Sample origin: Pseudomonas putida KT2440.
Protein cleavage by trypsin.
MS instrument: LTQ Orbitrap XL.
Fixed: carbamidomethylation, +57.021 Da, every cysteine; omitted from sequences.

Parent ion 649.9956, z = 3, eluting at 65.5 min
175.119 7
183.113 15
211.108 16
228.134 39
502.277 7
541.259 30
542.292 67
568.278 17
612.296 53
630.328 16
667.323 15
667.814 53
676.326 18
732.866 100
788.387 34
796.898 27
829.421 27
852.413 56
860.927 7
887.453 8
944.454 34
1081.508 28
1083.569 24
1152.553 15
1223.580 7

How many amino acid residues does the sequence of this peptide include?
It contains 17 residues.

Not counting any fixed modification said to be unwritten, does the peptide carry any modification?
No modification to report.

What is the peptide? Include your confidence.
LNQQLQAAHDAQQQAQR 99%

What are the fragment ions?
y1+ 175.119
b2-NH3+ 211.108
b2+ 228.134
y4+ 502.277
y9++ 541.259
y11++ 612.296
y5+ 630.328
y12-H2O++ 667.323
y12-NH3++ 667.814
y12++ 676.326
y13++ 732.866
y14-NH3++ 788.387
y14++ 796.898
y7+ 829.421
y15-NH3++ 852.413
y15++ 860.927
y8+ 944.454
y9+ 1081.508
y10+ 1152.553
y11+ 1223.580

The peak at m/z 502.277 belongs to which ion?
The ion y4+ gives the peak at m/z 502.277; it corresponds to the last 4 residues (QAQR), charge 1+.

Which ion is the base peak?
The signal at m/z 732.866 is annotated y13++: the last 13 residues (LQAAHDAQQQAQR), charge 2+.